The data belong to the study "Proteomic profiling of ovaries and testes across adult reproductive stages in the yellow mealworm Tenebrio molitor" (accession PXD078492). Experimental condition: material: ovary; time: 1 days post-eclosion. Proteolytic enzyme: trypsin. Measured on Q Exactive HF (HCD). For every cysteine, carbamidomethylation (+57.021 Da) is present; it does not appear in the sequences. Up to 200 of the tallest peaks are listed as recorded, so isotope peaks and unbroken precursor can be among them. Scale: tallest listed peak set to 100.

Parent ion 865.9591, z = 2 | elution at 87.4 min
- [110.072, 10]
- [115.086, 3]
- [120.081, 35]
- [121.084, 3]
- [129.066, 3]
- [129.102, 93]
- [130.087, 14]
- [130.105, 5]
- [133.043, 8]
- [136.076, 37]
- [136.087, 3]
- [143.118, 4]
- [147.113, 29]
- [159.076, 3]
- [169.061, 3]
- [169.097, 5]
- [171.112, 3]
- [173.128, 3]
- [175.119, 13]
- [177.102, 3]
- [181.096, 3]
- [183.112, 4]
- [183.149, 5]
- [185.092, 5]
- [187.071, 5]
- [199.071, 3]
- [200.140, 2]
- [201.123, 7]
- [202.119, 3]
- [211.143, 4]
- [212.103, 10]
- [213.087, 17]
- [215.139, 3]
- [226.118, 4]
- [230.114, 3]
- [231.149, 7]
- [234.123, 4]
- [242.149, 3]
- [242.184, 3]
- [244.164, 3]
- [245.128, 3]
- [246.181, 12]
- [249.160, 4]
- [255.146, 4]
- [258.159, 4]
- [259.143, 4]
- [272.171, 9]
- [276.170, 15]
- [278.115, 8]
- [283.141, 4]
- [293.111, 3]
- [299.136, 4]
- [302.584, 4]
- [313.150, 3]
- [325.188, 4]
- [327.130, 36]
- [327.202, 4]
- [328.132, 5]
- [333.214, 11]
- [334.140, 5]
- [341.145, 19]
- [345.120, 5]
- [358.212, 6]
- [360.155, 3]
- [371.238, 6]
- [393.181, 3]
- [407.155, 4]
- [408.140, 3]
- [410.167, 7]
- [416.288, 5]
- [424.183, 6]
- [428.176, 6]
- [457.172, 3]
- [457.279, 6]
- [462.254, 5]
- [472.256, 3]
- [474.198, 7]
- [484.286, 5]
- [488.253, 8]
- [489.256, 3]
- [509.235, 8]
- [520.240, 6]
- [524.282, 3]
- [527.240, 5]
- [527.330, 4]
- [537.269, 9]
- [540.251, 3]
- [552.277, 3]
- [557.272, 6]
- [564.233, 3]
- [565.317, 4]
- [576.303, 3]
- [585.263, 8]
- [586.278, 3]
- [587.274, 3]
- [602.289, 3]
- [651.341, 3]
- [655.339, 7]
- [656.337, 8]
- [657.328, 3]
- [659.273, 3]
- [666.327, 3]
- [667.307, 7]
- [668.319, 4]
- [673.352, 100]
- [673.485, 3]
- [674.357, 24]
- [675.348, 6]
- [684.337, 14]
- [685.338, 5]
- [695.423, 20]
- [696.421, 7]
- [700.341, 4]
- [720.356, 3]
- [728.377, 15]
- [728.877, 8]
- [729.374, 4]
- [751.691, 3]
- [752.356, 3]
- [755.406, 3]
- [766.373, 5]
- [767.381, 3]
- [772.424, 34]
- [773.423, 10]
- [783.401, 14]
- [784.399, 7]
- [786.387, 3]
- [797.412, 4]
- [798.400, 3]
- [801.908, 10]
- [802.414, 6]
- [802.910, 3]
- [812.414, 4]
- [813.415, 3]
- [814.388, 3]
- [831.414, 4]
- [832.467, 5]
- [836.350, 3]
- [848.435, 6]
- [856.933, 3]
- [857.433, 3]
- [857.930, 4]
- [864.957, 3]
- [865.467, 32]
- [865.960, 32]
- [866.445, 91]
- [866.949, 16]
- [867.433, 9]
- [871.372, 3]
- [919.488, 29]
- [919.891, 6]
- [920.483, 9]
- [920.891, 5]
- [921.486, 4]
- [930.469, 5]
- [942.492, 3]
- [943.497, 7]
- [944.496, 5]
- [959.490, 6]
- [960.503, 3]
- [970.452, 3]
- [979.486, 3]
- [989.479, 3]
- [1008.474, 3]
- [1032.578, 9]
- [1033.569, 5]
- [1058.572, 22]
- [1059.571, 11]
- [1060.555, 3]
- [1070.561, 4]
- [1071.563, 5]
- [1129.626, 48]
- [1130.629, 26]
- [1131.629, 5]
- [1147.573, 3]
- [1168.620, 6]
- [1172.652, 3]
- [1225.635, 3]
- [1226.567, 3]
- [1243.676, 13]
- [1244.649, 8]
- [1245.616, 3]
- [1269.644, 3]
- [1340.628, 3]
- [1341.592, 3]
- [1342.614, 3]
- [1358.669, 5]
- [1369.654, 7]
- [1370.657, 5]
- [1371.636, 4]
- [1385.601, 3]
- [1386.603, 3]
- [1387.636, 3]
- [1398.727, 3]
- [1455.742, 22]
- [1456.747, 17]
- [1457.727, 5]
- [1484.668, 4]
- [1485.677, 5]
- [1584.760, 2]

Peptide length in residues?
15 amino acid residues.

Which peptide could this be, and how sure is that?
KFPDNPLFVPNESVK
Confidence: 99%

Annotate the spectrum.
673.352	y6
129.102	y1-H2O
1129.626	y10
327.130	PDN internal
120.081	imm(F)
772.424	y7
865.960	p++
919.488	y8
147.113	y1
1130.629	y10 isotope
674.357	y6 isotope
1058.572	b9
1455.742	y13
341.145	PNE internal
213.087	PD internal
1456.747	y13 isotope
276.170	b2
728.377	y13++
130.087	y1-NH3
684.337	PDNPLF internal
1243.676	y11
246.181	y2
333.214	y3
1059.571	b9 isotope
212.103	NP internal
801.908	y14++
773.423	y7 isotope
537.269	PDNPL internal
1032.578	y9
488.253	b4
656.337	y6-NH3
728.877	y13++ isotope
585.263	b5-NH3
474.198	FPDN internal
655.339	y6-H2O
428.176	PNES internal
358.212	PLF internal
424.183	PDNP internal
802.414	y14++ isotope
457.279	PLFV internal
959.490	b8
328.132	PDN internal isotope
685.338	PDNPLF internal isotope
1358.669	y12
183.149	PL-CO internal
462.254	y4
130.105	y1-H2O isotope
185.092	PD-CO internal
1131.629	y10 2nd isotope
211.143	PL internal
729.374	y13++ 2nd isotope
259.143	b2-NH3
812.414	b7
258.159	b2-H2O
325.188	NPL internal
565.317	y10++
360.155	FPD internal
489.256	b4 isotope
755.406	y7-NH3
245.128	FP internal
1398.727	b12
576.303	y5
1225.635	y11-H2O
802.910	y14++ 2nd isotope
472.256	NPLF internal
121.084	imm(F) isotope
813.415	b7 isotope
1269.644	b11
602.289	b5

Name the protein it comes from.
3-hydroxyacyl-CoA dehydrogenase (GEV33_005466, A0A8J6LDV3), residues 274 to 288.

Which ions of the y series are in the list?
y1, y2, y3, y4, y5, y6, y7, y8, y9, y10, y11, y12, y13 and y14.

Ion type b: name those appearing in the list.
b2, b4, b5, b7, b8, b9, b11 and b12.